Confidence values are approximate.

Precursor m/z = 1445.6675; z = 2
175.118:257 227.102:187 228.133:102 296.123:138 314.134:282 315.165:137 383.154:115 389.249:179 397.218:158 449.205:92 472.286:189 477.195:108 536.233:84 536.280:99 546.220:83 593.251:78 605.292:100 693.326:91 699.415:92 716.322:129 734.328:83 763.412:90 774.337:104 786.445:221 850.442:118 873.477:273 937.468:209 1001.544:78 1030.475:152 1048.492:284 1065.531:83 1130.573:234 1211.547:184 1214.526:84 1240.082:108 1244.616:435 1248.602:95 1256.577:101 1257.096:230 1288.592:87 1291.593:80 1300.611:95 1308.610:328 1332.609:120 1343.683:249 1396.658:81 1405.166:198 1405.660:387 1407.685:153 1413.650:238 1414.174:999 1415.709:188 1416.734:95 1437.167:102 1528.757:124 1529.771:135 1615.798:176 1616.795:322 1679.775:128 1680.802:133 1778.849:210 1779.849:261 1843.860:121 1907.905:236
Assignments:
| m/z | ion |
|---|---|
| 175.118 | y1 |
| 228.133 | b2 |
| 296.123 | int. SPE-H2O |
| 314.134 | int. SPE |
| 315.165 | b3 |
| 389.249 | y3 |
| 472.286 | y4-CH4SO |
| 477.195 | int. PESY |
| 536.280 | y4 |
| 605.292 | int. PESYK |
| 699.415 | y6-CH4SO |
| 734.328 | int. PESYKE |
| 763.412 | y6 |
| 774.337 | b7-NH3 |
| 786.445 | y7-CH4SO |
| 850.442 | y7 |
| 873.477 | y8-CH4SO |
| 937.468 | y8 |
| 1030.475 | b9-H2O |
| 1048.492 | b9 |
| 1065.531 | y9 |
| 1130.573 | y10-CH4SO |
| 1211.547 | b10 |
| 1240.082 | y21 2+ |
| 1244.616 | y11-CH4SO |
| 1288.592 | y22 2+ |
| 1291.593 | y11-NH3 |
| 1308.610 | y11 |
| 1343.683 | y12-CH4SO |
| 1407.685 | y12 |
| 1437.167 | precursor-NH3 2+ |
| 1528.757 | y14-CH4SO |
| 1529.771 | y14-CH4SO iso1 |
| 1615.798 | y15-CH4SO |
| 1616.795 | y15-CH4SO iso1 |
| 1679.775 | y15 |
| 1778.849 | y16-CH4SO |
| 1779.849 | y16-CH4SO iso1 |
| 1907.905 | y17-CH4SO |
Best hit: LNSPESYKEYSNAVNEQSSNLM(ox)TIR (confidence 0.99)
Mods: oxidation on M22; Theoretical neutral mass: 2889.3451 Da; Matched intensity: 62%; Source protein: Glutamate synthase [NADPH] large chain (Fjoh_2161, A5FHX7); Neutral mass: 2889.320 Da; Residues the ladder does not order: L1-N2, E5-E9, S11-A13, N15-E16, N20-L21, T23-I24

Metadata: The sample was prepared from Flavobacterium johnsoniae UW101. Sample details: strain: UW101; material: soluble fraction; extract: SDS-PAGE gel bands, trypsin digest. Digested with trypsin. These spectra were measured on Orbitrap Fusion Lumos.